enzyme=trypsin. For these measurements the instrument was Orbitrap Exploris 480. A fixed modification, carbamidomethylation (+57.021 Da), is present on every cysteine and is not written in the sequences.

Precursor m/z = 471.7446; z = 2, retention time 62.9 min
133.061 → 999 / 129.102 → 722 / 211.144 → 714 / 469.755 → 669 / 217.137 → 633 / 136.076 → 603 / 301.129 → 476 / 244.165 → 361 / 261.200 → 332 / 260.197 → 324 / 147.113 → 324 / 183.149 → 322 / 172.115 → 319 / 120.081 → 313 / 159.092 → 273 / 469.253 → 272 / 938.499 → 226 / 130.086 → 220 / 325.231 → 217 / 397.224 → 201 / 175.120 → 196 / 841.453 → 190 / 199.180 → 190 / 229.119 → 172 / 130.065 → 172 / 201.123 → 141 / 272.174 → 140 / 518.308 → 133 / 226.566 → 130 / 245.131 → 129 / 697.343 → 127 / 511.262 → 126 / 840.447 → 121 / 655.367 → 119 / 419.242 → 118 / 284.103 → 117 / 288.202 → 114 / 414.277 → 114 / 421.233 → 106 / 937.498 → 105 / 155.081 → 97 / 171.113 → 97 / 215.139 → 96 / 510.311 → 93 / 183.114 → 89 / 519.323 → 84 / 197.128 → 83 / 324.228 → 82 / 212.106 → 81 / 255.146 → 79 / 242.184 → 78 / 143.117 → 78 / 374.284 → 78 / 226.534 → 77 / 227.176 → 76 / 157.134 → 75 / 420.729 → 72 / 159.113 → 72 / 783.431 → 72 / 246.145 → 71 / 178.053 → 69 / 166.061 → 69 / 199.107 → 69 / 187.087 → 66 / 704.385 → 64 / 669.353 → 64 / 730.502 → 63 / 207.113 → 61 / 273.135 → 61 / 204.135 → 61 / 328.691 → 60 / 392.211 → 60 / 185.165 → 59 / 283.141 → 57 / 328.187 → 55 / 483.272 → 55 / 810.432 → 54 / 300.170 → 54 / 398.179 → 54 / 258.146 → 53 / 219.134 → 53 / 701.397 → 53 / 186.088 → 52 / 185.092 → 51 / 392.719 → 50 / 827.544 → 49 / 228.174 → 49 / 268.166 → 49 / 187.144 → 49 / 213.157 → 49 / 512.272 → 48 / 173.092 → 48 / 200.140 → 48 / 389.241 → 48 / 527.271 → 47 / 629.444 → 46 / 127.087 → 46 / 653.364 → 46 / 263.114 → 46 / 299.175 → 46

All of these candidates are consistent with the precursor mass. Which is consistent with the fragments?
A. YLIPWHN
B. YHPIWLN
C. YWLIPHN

Option: B; peptide: YHPIWLN.

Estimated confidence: very likely
Explained peaks: 133.061 -> y1, 136.076 -> imm. Y, 159.092 -> imm. W, 229.119 -> y2-NH3, 246.145 -> y2, 273.135 -> a2, 301.129 -> b2, 398.179 -> b3, 483.272 -> a4, 511.262 -> b4, 669.353 -> a5, 697.343 -> b5, 810.432 -> b6